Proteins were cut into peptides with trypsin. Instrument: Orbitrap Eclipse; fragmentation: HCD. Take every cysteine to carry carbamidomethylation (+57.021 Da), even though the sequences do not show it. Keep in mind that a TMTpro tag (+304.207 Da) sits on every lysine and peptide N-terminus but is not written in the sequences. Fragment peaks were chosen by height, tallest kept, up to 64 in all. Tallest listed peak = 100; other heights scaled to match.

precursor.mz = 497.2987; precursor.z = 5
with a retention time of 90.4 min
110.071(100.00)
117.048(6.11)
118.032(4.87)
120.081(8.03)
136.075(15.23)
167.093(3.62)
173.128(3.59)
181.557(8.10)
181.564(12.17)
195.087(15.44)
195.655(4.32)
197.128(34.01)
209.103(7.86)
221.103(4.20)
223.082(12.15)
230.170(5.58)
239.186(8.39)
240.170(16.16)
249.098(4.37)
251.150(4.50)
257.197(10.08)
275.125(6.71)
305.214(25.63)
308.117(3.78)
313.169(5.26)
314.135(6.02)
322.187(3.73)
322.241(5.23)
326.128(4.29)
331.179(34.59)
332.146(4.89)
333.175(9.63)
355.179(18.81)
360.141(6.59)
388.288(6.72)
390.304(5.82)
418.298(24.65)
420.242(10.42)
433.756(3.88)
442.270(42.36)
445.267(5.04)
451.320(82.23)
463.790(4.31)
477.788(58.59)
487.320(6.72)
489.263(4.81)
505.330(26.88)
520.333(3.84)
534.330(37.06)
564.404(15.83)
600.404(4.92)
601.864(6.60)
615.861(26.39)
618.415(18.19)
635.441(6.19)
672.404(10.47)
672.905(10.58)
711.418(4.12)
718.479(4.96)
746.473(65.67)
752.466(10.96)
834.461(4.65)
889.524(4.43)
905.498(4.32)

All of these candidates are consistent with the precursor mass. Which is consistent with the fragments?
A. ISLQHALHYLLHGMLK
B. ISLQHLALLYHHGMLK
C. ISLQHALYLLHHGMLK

C

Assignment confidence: 99%
Identified fragments: 451.320 y1, 564.404 y2, 752.466 y4, 889.524 y5, 445.267 y5^2, 418.298 b1, 505.330 b2, 618.415 b3, 746.473 b4, 442.270 b5^2, 477.788 b6^2, 534.330 b7^2, 615.861 b8^2, 672.404 b9^2, 487.320 b2-H2O, 600.404 b3-H2O, 433.756 b5-NH3^2, 390.304 a1, 718.479 a4, 167.093 internal HG-CO, 195.087 internal HG, 209.103 internal HA, 251.150 internal LH, 275.125 internal HH, 322.187 internal HAL, 326.128 internal HGM, 332.146 internal HHG, 110.071 imm. H, 136.075 imm. Y, 305.214 whole tag, 672.905 b9^2 13C